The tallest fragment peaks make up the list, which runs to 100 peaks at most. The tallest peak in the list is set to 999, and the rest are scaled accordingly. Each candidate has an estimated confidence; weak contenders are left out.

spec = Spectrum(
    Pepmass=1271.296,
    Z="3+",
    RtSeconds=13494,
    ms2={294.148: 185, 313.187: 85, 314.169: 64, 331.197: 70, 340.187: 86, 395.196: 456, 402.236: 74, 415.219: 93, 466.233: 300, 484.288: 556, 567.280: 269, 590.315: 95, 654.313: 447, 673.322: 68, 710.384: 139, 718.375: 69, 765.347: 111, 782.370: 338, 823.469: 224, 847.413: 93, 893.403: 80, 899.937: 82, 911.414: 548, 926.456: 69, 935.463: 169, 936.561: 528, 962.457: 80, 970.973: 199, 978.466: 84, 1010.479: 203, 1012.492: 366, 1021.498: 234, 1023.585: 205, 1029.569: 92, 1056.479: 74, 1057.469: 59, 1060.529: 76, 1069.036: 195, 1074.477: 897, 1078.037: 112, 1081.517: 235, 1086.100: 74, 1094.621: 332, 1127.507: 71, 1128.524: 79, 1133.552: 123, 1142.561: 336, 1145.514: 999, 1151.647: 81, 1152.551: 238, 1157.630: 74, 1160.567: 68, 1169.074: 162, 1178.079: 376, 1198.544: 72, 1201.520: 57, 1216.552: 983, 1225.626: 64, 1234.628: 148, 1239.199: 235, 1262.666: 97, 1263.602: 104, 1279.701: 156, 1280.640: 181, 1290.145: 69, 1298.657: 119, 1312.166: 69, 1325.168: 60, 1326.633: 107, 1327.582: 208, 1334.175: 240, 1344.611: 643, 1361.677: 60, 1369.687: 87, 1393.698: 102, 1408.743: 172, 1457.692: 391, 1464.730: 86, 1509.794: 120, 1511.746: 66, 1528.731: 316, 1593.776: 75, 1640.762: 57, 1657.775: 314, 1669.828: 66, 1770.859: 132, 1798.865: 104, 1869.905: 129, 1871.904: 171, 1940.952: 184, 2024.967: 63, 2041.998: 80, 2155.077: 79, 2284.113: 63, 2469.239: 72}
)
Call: VRLDPELLSAGQETC[Carbamidomethyl]EAATLEALQAAYEQSTATM[Oxidation]K - probable
Monoisotopic mass: 3810.8292 Da | Intensity explained: 91% | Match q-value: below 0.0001 | Order not shown by the fragments: V1-D4, P5-E6, M34-K35
Peak annotations: 1145.51 (y_10); 1216.55 (y_11); 1074.48 (y_9); 1344.61 (y_12); 484.29 (b_4); 911.41 (y_8); 936.56 (b_8); 395.20 (y_3); 654.31 (y_6); 1457.69 (y_13); 1178.08 (b_22^2+); 1012.49 (b_19-18^2+); 782.37 (y_7); 1142.56 (b_21^2+); 1094.62 (b_10); 1528.73 (y_14); 1657.78 (y_15); 466.23 (y_4); 567.28 (y_5); 1334.18 (b_25^2+); 1152.55 (y_11-64); 1081.52 (y_10-64); 1021.50 (b_19^2+); 823.47 (b_7); 1327.58 (y_12-17); 1023.59 (b_9); 1010.48 (y_9-64); 970.97 (b_18^2+); 1069.04 (b_20-18^2+); 294.15 (y_2); 1940.95 (b_18); 1408.74 (b_13); 1871.90 (y_17); 935.46 (b_17^2+); 1169.07 (b_22-18^2+); 1279.70 (b_12); 1234.63 (b_23^2+); 710.38 (b_6); 1770.86 (y_16); 1869.91 (b_17); 1133.55 (b_21-18^2+); 1509.79 (b_14); 1298.66 (b_24^2+); 1078.04 (b_20^2+); 765.35 (y_7-17); 1798.87 (b_16); 1393.70 (y_13-64); 1262.67 (b_12-17); 590.32 (y_6-64); 415.22 (internal ATLE); 847.41 (y_8-64); 1369.69 (b_26^2+); 340.19 (internal PEL); 1464.73 (y_14-64); 313.19 (internal ALQ); 899.94 (b_16^2+); 1151.65 (b_11); 2042.00 (b_19); 893.40 (y_8-18); 962.46 (b_18-17^2+); 2155.08 (b_20); 1593.78 (y_15-64); 402.24 (y_4-64); 1198.54 (y_11-18); 1127.51 (y_10-18); 331.20 (y_3-64); 718.38 (y_7-64); 926.46 (b_17-18^2+); 1290.15 (b_24-17^2+); 1669.83 (b_15); 1225.63 (b_23-18^2+); 314.17 (internal LEA); 2284.11 (b_21); 2024.97 (b_19-17); 1325.17 (b_25-18^2+); 1640.76 (y_15-17)

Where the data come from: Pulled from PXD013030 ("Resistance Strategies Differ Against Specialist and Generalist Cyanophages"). The study examines how naturally resistant marine Synechococcus cyanobacteria resist infection by specialist and generalist cyanophages, and whether resistance acts outside the cell (blocking entry) or inside it (arrest during infection). Proteomics was run on cyanobacterial cultures infected with cyanophages, plus an uninfected culture. Sample conditions: organism: Synechococcus; treatment: cyanophage infection. Proteolytic enzyme: trypsin. Fragmentation was carried out by HCD, with Q Exactive as the instrument.